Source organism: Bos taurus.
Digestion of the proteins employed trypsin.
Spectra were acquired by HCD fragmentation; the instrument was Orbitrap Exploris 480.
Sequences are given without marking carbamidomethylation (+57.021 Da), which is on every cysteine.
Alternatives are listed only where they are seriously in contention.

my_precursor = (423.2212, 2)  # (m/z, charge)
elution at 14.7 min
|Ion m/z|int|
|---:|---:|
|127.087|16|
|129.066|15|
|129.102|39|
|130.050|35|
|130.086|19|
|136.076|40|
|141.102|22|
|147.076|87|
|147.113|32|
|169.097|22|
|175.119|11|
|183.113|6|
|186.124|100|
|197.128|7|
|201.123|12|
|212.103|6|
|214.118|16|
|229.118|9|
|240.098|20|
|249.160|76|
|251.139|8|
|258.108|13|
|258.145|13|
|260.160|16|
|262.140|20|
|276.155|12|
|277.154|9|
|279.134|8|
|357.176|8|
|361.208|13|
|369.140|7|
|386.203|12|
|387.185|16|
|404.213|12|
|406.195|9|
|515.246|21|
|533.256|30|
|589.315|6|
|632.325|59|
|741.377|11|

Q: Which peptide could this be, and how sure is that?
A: NVVEQEK (confidence 99%)

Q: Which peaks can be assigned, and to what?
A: 186.12 a2, 632.33 y5, 129.10 y1-18, 147.11 y1, 533.26 y4, 515.25 y4-18, 130.09 y1-17, 214.12 b2, 387.19 y3-17, 258.15 y2-18, 404.21 y3, 276.16 y2, 386.20 y3-18, 357.18 VEQ internal

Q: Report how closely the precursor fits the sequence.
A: The calculated m/z comes out at 423.2218, for an error of -1.4 ppm.

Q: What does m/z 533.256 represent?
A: m/z 533.256 is due to y4, that is, the last 4 residues (EQEK), charge 1+.

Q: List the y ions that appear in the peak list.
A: y1, y2, y3, y4 and y5.